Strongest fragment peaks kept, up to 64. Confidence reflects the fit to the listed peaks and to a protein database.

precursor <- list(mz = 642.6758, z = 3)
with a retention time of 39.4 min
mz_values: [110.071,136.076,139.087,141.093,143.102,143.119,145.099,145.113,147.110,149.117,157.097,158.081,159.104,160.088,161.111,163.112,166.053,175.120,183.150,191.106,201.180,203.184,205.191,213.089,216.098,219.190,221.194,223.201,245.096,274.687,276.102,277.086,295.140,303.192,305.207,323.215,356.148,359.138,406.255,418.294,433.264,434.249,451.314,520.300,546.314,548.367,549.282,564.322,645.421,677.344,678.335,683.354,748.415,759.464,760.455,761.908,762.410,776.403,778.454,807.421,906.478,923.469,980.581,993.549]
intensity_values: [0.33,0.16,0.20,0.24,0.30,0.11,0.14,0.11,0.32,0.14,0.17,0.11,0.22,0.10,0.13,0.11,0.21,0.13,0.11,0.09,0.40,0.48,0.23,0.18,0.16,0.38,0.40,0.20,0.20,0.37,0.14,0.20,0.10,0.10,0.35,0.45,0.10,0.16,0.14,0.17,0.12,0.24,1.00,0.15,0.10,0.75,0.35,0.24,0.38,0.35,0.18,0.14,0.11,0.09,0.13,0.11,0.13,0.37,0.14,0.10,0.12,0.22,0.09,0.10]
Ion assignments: 451.31 [y1], 548.37 [y2], 274.69 [y2²⁺], 645.42 [y3], 323.22 [y3²⁺], 759.46 [y4], 434.25 [b1], 549.28 [b2], 677.34 [b3], 776.40 [b4], 923.47 [b5], 406.26 [a1], 748.42 [a4], 359.14 [internal PM[Oxidation]N]
Best match: [iTRAQ8plex]-EDQVFPM[Oxidation]NPPK[iTRAQ8plex]
Est. probability: 0.99
Calculated mass: 1925.0178 Da
Explained intensity: 36%
Order not shown by the fragments: P6-M7

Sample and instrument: The sample originates from Sus scrofa domesticus. The proteins had been digested by trypsin. Setup: Orbitrap Fusion, HCD.